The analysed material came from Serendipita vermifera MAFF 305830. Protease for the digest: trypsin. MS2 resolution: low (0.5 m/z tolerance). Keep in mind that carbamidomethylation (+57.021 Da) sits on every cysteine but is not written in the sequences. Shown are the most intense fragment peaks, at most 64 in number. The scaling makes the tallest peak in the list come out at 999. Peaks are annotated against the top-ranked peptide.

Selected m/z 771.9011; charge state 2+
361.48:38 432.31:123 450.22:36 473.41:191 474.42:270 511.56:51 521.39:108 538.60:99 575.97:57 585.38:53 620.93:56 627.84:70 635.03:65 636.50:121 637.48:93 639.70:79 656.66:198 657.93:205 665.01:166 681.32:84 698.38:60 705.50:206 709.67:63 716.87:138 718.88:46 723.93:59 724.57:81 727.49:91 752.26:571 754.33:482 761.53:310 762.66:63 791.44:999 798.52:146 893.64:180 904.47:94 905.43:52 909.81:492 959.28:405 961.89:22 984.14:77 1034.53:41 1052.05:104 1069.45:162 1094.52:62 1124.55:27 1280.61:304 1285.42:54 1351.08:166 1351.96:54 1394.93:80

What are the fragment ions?
| m/z | ion |
|---|---|
| 474.42 | y4 |
| 791.44 | y7 +PGY |
| 904.47 | y8 +L |
| 538.60 | y10^2 +NG |
| 716.87 | y14^2 |
| 752.26 | b8 |
| 1069.45 | b11 +PGY |
| 450.22 | b5-H2O |
| 905.43 | y8+i |

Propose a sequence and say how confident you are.
(pyro)-QPGTTNGLPGYLSVR (99%)

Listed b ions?
b8 and b11.

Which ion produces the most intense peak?
The peak at m/z 791.44 is the ion y7, which here means the last 7 residues (PGYLSVR), charge 1+.

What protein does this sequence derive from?
Uncharacterized protein (M408DRAFT_202700, A0A0C3B333), residues 143 to 157.

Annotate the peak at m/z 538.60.
m/z 538.60 is y10^2: the last 10 residues (NGLPGYLSVR), charge 2+.